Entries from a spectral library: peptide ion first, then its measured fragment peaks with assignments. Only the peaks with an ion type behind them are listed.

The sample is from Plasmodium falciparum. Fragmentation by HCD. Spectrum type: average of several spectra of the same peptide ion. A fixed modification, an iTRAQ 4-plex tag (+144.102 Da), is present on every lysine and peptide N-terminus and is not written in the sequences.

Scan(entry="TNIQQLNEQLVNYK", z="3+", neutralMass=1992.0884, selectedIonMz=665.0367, peak_mz=[101.071,102.055,136.076,145.109,246.158,291.217,360.202,372.154,445.292,454.281,473.287,551.298,568.325,601.347,667.394,729.407,780.479,842.493,956.534,1085.577], abundance=[19,11,37,45,10,100,32,8,25,43,79,11,56,45,40,52,17,16,6,6], ann=["imm. Q","imm. E","imm. Y","cleaved tag","b1","y1","b2","NEQ internal","a3","y2","b3","y3-NH3","y3","b4","y4","b5","y5","b6","b7","b8"])
Certainty: almost certain, 99%

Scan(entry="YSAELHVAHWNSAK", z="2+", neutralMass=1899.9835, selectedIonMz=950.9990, peak_mz=[110.071,145.109,291.216,308.173,362.253,438.247,449.285,466.243,546.301,563.328,567.291,595.286,708.370,732.384,749.408,817.436,845.429,869.443,886.467,944.497,957.505,1015.533,1056.572], abundance=[14,18,35,17,17,7,26,24,7,38,13,100,75,7,48,24,55,3,35,22,50,19,23], ann=["imm. H","cleaved tag","y1","b1","y2","a3","y3","b3","y4-NH3","y4","a4","b4","b5","y5-NH3","y5","a6","b6","y6-NH3","y6","b7","y7","b8","y8"])
Certainty: almost certain, 99%